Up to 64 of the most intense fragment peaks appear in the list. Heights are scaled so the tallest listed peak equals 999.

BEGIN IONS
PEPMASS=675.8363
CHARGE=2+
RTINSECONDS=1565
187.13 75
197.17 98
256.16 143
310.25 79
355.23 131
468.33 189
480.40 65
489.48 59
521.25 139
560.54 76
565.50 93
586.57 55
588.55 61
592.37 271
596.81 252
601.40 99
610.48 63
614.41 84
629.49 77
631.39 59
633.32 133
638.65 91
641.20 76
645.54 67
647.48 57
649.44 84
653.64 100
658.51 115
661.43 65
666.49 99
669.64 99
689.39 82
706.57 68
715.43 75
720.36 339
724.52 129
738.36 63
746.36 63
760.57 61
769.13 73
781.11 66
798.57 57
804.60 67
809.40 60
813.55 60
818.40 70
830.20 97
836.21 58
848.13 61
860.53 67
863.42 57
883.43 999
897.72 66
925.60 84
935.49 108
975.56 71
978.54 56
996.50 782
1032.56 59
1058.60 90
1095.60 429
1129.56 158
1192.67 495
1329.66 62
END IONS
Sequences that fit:
  [Carbamidomethyl]-TPVIYQAGSSDR | 75%
  something unlisted | 25%
Neutral mass: 1349.658 Da
Ion assignments: 883.43 is y8; 996.50 is y9; 1192.67 is y11; 1095.60 is y10; 720.36 is y7; 592.37 is y6; 596.81 is y11(2+); 468.33 is b4; 256.16 is b2; 521.25 is y5; 355.23 is b3; 813.55 is b7-NH3; 631.39 is b5; 978.54 is y9-H2O

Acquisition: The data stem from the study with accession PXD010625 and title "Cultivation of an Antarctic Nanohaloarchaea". Sample details: run type: fraction series; organism: Candidatus Nanohaloarchaeum antarcticus with Halorubrum lacusprofundi (enrichment co-culture); material: cells (whole cell protein extract); extract: SDS-PAGE gel slice, in-gel trypsin digest; fraction: gel slice 52-95 kDa. The peptides come from proteins digested with trypsin. MS/MS acquired on Orbitrap Fusion Lumos. Fragment tolerance: 0.5 m/z.